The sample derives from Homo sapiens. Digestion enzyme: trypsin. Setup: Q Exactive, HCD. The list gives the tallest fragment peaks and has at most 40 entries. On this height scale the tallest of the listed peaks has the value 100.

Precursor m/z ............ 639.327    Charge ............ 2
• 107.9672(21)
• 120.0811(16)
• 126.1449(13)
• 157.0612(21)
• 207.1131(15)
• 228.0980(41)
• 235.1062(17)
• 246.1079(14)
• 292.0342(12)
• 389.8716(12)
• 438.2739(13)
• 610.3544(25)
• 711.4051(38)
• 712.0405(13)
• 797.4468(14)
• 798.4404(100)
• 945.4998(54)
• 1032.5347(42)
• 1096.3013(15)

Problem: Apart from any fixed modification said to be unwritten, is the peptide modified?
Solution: Yes, list a heavy SILAC label on R13.

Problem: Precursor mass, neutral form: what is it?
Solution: Using (m/z − 1.00728) × 2, the mass is 1276.639 Da.

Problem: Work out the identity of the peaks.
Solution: 798.44: y8, 945.50: y9, 1032.53: y10, 228.10: b3-H2O, 711.41: y7, 610.35: y6, 157.06: b2-H2O, 235.11: internal SF, 120.08: imm(F), 207.11: internal SF-CO, 246.11: b3, 438.27: y4

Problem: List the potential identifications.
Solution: SSASFSTTAVSAR[Label:13C(6)]
P(correct): 0.99